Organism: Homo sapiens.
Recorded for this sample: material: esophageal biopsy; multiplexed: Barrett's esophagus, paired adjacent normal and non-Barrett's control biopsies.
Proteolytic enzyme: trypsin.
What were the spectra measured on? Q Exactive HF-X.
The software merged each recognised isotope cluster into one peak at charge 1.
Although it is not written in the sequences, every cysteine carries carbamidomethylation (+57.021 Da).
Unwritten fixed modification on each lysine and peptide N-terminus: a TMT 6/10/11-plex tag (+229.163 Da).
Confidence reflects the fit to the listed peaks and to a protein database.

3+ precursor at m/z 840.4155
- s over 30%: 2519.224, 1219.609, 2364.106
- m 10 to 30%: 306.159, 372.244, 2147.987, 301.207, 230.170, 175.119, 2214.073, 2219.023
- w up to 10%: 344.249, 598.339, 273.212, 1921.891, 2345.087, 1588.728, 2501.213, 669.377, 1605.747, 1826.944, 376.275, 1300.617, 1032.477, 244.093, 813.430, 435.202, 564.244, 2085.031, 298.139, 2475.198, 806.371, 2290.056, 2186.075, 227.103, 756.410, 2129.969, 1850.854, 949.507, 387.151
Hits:
  AAPEASGTPSSDAVSRLEEEMR (0.99)
Mods: only the fixed ones; Chemical formula: C100[13C]4H172N29[15N]O40S; Calculated mass: 2518.2172 Da; Precursor error: +2.9 ppm; Share of listed intensity explained: 86%; Bond coverage: 14 of 21; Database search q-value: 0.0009; Organism: Homo sapiens; Observed mass: 2518.225 Da; Order not shown by the fragments: P3-E4, P9-D12, A13-R16
Assigned peaks: 175.119 -> y1; 227.103 -> int(PE); 230.170 -> whole tag; 273.212 -> a1; 298.139 -> int(APE); 301.207 -> b1; 306.159 -> y2; 344.249 -> a2; 372.244 -> b2; 387.151 -> int(PSSD); 435.202 -> y3; 564.244 -> y4; 598.339 -> b4; 669.377 -> b5; 756.410 -> b6; 806.371 -> y6; 813.430 -> b7; 1032.477 -> y8-NH3; 1219.609 -> y10; 1300.617 -> b12; 1588.728 -> y14-NH3; 1605.747 -> y14; 1826.944 -> b17; 1850.854 -> y17; 1921.891 -> y18; 2085.031 -> b19; 2129.969 -> y20-H2O; 2147.987 -> y20; 2186.075 -> a20; 2214.073 -> b20; 2219.023 -> y21; 2519.224 -> prec